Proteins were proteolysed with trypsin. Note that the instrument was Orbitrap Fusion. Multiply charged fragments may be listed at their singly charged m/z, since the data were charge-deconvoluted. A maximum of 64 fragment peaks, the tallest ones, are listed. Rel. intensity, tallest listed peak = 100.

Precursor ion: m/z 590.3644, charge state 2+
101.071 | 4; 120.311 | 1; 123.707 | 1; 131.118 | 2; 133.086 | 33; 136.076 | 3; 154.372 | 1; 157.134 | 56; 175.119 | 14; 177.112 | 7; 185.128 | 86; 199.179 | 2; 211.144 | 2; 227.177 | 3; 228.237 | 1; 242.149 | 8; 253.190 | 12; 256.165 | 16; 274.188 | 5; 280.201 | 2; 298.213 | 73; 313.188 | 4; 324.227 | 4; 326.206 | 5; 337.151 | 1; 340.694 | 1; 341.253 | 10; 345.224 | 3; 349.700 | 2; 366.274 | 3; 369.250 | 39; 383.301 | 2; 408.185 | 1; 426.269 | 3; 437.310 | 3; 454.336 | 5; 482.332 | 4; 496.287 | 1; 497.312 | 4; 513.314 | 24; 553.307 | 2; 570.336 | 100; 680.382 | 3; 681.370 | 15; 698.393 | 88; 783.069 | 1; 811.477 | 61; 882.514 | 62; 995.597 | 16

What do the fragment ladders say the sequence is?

The precursor at m/z 590.3644 with charge 2+ has a neutral mass of 1178.714 Da.

y ions in order from the C-terminus, measured from water plus a proton (19.018):
y1 175.119: +156.101 = R
y2 274.188: +99.069 = V
y3 345.224: +71.036 = A
y5 513.314: +168.090 = a gap that may be A + P (this step gives no order)
y6 570.336: +57.022 = G
y7 698.393: +128.057 = Q
y8 811.477: +113.084 = L/I
y9 882.514: +71.037 = A
y10 995.597: +113.083 = L/I
Interval from the last y ion to the full peptide (MH+): 184.12 = a gap that may be A + L/I (this step gives no order)

Reading from the N-terminal end, the b series starts at a proton (1.007):
b2 185.128: +184.121 = a gap that may be A + L/I (this step gives no order)
b3 298.213: +113.085 = L/I
b4 369.250: +71.037 = A
b5 482.332: +113.082 = L/I

Together the steps give {184.121}LALQG{168.090}AVR, with each open stretch written as its mass. Each L may be isoleucine.

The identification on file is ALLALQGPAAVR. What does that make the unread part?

AL weighs 184.121, for the gap of 184.121.
PA weighs 168.090, for the gap of 168.090.
Calculated mass 1178.714 Da; observed 1178.714 Da.

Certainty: 0.99
Peak assignments: 101.07: immonium Q; 157.13: a2; 175.12: y1; 185.13: b2; 199.18: internal LL-CO; 227.18: internal LL; 242.15: internal LQ; 274.19: y2; 280.20: b3-H2O; 298.21: b3; 313.19: internal ALQ; 341.25: a4; 345.22: y3; 349.70: y7++; 369.25: b4; 426.27: internal LALQ; 454.34: a5; 482.33: b5; 496.29: y5-NH3; 513.31: y5; 553.31: y6-NH3; 570.34: y6; 681.37: y7-NH3; 698.39: y7; 811.48: y8; 882.51: y9; 995.60: y10